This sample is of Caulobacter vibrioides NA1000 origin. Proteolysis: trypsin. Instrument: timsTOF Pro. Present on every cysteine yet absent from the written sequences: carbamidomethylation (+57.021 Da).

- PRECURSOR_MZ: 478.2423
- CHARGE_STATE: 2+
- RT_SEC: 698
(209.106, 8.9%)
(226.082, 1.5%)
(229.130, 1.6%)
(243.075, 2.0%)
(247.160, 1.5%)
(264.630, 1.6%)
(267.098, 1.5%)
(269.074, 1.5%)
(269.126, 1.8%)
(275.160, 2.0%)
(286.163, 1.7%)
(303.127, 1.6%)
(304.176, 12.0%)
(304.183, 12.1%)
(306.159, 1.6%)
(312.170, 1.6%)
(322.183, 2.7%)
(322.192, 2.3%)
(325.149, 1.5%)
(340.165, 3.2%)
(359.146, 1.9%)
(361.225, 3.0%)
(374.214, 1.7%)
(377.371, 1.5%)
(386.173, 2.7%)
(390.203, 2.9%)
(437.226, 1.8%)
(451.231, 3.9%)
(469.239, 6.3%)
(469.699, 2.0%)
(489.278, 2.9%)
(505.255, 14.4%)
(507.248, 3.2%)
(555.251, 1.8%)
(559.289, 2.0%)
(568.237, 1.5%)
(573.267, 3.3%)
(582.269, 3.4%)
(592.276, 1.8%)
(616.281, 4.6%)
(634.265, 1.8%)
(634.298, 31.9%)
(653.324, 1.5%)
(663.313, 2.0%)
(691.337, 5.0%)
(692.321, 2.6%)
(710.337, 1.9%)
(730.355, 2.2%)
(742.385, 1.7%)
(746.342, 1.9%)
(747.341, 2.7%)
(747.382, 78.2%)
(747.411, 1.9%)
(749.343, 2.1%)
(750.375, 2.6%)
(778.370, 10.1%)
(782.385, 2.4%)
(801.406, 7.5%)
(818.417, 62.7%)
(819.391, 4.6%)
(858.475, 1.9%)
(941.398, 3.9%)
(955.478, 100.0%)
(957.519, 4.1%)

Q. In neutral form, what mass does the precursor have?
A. In daltons, 954.470, from (m/z − 1.00728) × 2.

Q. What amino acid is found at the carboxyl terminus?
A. R, arginine.

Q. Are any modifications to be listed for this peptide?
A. Modifications to report: none.

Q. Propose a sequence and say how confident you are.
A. {"HAIEMQAR": "99%"}

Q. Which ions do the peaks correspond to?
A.
* 209.106 = b2
* 229.130 = y2-NH3
* 304.176 = b3-H2O
* 322.183 = b3
* 374.214 = y3
* 451.231 = b4
* 469.239 = precursor-H2O^2
* 505.255 = y4
* 582.269 = b5
* 616.281 = y5-H2O
* 634.298 = y5
* 692.321 = b6-H2O
* 710.337 = b6
* 730.355 = y6-NH3
* 747.382 = y6
* 818.417 = y7
* 955.478 = precursor

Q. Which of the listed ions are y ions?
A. y3, y4, y5, y6 and y7.

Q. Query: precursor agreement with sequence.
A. m/z calculated: 478.2425. Resulting error: -0.5 ppm.

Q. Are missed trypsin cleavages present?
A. There are none.